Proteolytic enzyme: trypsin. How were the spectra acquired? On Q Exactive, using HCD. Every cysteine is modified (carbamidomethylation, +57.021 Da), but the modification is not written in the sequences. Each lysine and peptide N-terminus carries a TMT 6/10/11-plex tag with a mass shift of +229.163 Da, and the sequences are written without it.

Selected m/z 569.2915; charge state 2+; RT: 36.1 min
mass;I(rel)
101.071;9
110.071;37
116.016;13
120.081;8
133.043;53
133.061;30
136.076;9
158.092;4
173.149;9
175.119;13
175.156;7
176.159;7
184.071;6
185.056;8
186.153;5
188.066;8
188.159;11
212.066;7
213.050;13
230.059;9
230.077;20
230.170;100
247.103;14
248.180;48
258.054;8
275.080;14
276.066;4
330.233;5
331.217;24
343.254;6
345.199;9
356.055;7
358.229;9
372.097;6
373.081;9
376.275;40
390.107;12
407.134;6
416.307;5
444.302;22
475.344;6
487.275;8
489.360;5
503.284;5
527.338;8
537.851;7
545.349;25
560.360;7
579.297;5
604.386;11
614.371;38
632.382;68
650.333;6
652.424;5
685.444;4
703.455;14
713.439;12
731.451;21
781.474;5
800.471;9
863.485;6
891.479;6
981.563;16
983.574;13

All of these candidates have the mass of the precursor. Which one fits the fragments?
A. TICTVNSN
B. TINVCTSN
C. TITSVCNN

Option: C; peptide: TITSVCNN. b and y ions that find a matching peak: 3 for A, 3 for B and 9 for C.

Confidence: confident, 99%
Fragment assignments: 133.043 immonium C(cam) | 133.061 y1 | 230.077 y2-NH3 | 230.170 cleaved tag | 247.103 y2 | 331.217 b1 | 390.107 y3-NH3 | 407.134 y3 | 416.307 a2 | 444.302 b2 | 527.338 b3-H2O | 545.349 b3 | 604.386 a4 | 614.371 b4-H2O | 632.382 b4 | 703.455 a5 | 713.439 b5-H2O | 731.451 b5 | 863.485 a6 | 891.479 b6